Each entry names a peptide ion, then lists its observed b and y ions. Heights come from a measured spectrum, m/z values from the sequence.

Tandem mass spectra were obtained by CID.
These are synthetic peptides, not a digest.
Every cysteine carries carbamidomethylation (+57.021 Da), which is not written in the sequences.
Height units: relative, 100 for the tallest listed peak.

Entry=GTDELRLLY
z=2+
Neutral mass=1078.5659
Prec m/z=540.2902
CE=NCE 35
898.499   100.00 (b8);
449.753   75.39 (b8^2+);
182.081   28.98 (y1);
785.415   16.82 (b7);
564.350   10.89 (y4);
672.331   10.74 (b6);
295.165   8.92 (y2);
677.434   7.75 (y5);
921.504   6.12 (y7);
516.230   5.40 (b5);
408.249   4.87 (y3);
393.211   3.73 (b7^2+);
511.779   3.50 (y8^2+);
806.477   3.21 (y6);
403.146   2.94 (b4);
461.256   2.48 (y7^2+);
274.103   1.11 (b3);
159.076   0.91 (b2)
//

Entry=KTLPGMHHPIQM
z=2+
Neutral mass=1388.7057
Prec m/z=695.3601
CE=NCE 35
620.835   100.00 (b11^2+);
902.466   82.23 (b8);
1047.486   80.37 (y9);
631.313   51.42 (y11^2+);
1112.603   40.72 (b10);
488.254   33.08 (y4);
524.247   30.42 (y9^2+);
765.408   29.22 (b7);
556.805   27.34 (b10^2+);
1160.570   16.28 (y10);
628.349   14.89 (b6);
950.434   14.64 (y8);
762.372   12.88 (y6);
625.313   12.65 (y5);
278.117   10.13 (y2);
343.234   9.75 (b3);
580.789   8.75 (y10^2+);
1261.618   7.39 (y11);
391.201   7.26 (y3);
999.519   5.03 (b9);
440.287   4.69 (b4);
500.263   4.53 (b9^2+);
893.412   4.14 (y7);
451.737   3.95 (b8^2+);
497.308   1.70 (b5);
381.689   1.40 (y6^2+);
383.207   0.77 (b7^2+)
//

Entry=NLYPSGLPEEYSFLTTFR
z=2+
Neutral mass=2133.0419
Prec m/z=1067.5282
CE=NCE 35
872.433   100.00 (y15^2+);
1389.668   46.02 (y11);
953.965   41.63 (y16^2+);
1743.859   31.27 (y15);
745.388   12.43 (b7);
391.198   9.10 (b3);
871.467   5.10 (y7);
1034.531   4.05 (y8);
524.283   3.67 (y4);
637.367   3.04 (y5);
1502.753   2.68 (y12);
784.435   2.63 (y6);
1559.774   2.48 (y13);
695.338   2.20 (y11^2+);
1163.573   1.99 (y9);
1610.774   1.71 (b14);
1100.526   1.69 (b10);
1263.589   1.69 (b11);
423.235   1.62 (y3);
1497.690   1.32 (b13);
1711.821   1.28 (b15);
971.483   1.22 (b9);
1646.806   1.11 (y14);
632.304   0.71 (b6);
1906.922   0.68 (y16);
1292.616   0.63 (y10);
780.391   0.57 (y13^2+);
1350.621   0.57 (b12);
582.290   0.44 (y9^2+);
1812.869   0.42 (b16);
842.441   0.40 (b8);
1959.938   0.35 (b17);
751.880   0.33 (y12^2+);
322.187   0.31 (y2);
488.250   0.30 (b4);
823.907   0.27 (y14^2+);
575.282   0.20 (b5);
646.812   0.05 (y10^2+)
//

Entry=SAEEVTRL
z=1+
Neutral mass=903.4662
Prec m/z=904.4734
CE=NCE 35
617.278   100.00 (b6);
617.362   100.00 (y5);
773.379   56.74 (b7);
488.319   44.78 (y4);
417.162   12.49 (b4);
516.230   11.47 (b5);
746.404   5.37 (y6);
389.251   5.01 (y3);
288.119   4.48 (b3);
288.203   4.48 (y2);
817.441   3.44 (y7)
//

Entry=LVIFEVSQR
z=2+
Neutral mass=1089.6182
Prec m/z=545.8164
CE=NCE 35
878.473   100.00 (y7);
765.389   67.38 (y6);
439.740   47.88 (y7^2+);
618.321   43.31 (y5);
213.160   33.94 (b2);
390.210   30.42 (y3);
489.274   25.46 (y8^2+);
489.278   25.46 (y4);
701.423   20.01 (b6);
326.244   16.05 (b3);
473.312   12.71 (b4);
602.355   11.99 (b5);
303.178   8.39 (y2);
788.455   6.00 (b7);
916.514   5.08 (b8);
175.119   3.61 (y1);
977.541   1.76 (y8);
383.198   0.96 (y6^2+);
245.143   0.62 (y4^2+)
//

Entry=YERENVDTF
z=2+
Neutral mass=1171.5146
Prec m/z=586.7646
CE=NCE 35
578.257   100.00 (b4);
504.225   78.86 (b8^2+);
791.368   44.80 (b6);
906.395   34.40 (b7);
1007.443   22.17 (b8);
267.134   17.09 (y2);
382.161   9.70 (y3);
692.300   7.64 (b5);
880.416   6.40 (y7);
453.701   6.02 (b7^2+);
449.214   3.99 (b3);
293.113   3.81 (b2);
481.229   3.64 (y4);
166.086   1.49 (y1);
396.188   1.30 (b6^2+);
724.315   1.27 (y6);
595.272   0.71 (y5);
1009.458   0.69 (y8)
//

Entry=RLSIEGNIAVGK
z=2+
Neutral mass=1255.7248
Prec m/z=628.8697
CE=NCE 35
1053.605   100.00 (b10);
954.537   90.33 (b9);
770.416   46.68 (b7);
883.500   36.35 (b8);
442.253   29.81 (b8^2+);
303.203   27.47 (y3);
1110.627   26.86 (b11);
599.351   25.51 (b5);
204.134   24.80 (y2);
374.240   18.29 (y4);
658.388   13.65 (y7);
477.772   9.75 (b9^2+);
470.309   7.67 (b4);
385.711   6.00 (b7^2+);
487.324   4.82 (y5);
1100.631   4.55 (y11);
787.431   3.62 (y8);
601.367   3.38 (y6);
656.373   3.30 (b6);
987.547   3.25 (y10);
900.515   2.69 (y9);
555.817   2.11 (b11^2+);
270.192   1.85 (b2);
527.306   1.34 (b10^2+);
357.224   1.29 (b3);
394.219   0.44 (y8^2+);
301.187   0.39 (y6^2+);
550.819   0.37 (y11^2+);
494.277   0.22 (y10^2+)
//

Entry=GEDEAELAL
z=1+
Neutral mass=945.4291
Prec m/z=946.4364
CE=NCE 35
815.342   100.00 (b8);
744.305   42.85 (b7);
631.221   6.63 (b6);
502.178   2.38 (b5);
445.266   2.19 (y4);
316.223   1.75 (y3);
431.141   1.09 (b4);
516.303   0.82 (y5);
302.098   0.68 (b3);
760.372   0.41 (y7);
645.345   0.17 (y6);
889.415   0.02 (y8)
//